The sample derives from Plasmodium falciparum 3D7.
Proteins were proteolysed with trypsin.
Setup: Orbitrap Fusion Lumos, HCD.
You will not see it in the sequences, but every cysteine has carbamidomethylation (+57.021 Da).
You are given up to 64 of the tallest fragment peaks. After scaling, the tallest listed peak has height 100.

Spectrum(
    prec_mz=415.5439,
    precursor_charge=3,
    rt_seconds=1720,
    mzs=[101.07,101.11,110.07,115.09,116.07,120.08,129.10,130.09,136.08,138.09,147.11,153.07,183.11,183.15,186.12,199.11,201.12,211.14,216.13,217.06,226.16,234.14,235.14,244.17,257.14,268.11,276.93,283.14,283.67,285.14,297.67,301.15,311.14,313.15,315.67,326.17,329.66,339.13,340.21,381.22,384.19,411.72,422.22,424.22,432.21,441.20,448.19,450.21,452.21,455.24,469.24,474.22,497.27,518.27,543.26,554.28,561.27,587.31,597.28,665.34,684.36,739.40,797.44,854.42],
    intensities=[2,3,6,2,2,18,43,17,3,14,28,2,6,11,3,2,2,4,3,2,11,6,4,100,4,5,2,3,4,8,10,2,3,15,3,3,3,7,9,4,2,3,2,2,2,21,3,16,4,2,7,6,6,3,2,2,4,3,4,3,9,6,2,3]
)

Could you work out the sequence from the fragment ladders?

The precursor appears at m/z 415.5439 with charge 3+; its neutral mass is 1243.610 Da.

y ladder, starting at 19.018 for water plus a proton, read from the C-terminus:
y1 147.11: +128.09 = K
y2 244.17: +97.06 = P
y4 474.22: +230.05 = maybe D + D
y5 587.31: +113.09 = L/I
y6 684.36: +97.05 = P
y7 797.44: +113.08 = L/I
Last y ion to whole peptide (MH+): 447.18 = an unassigned stretch

b ladder (N-terminus first), start = proton (1.007):
b? 448.19: +447.18 = an unassigned stretch
b? 561.27: +113.08 = L/I

Reading, N- to C-terminus: [447.18 Da]LPL[230.05 Da]PK (unresolved stretches are given as masses). I and L are not distinguished.

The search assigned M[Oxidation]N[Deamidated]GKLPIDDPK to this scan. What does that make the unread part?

447.18: M[Oxidation]N[Deamidated]GK, 447.179 by calculation
230.05: DD, 230.054 by calculation
The peptide's calculated mass is 1243.612 Da.

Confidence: firm
Labelled peaks: 147.11 y1; 244.17 y2; 474.22 y4; 587.31 y5; 684.36 y6; 797.44 y7; 448.19 b4; 561.27 b5; 329.66 b6^2; 129.10 y1-18; 130.09 y1-17; 226.16 y2-18; 384.19 b4-64; 497.27 b5-64; 543.26 b5-18; 301.15 internal N[Deamidated]GK; 326.17 internal PID; 441.20 internal PIDD; 101.11 Imm-K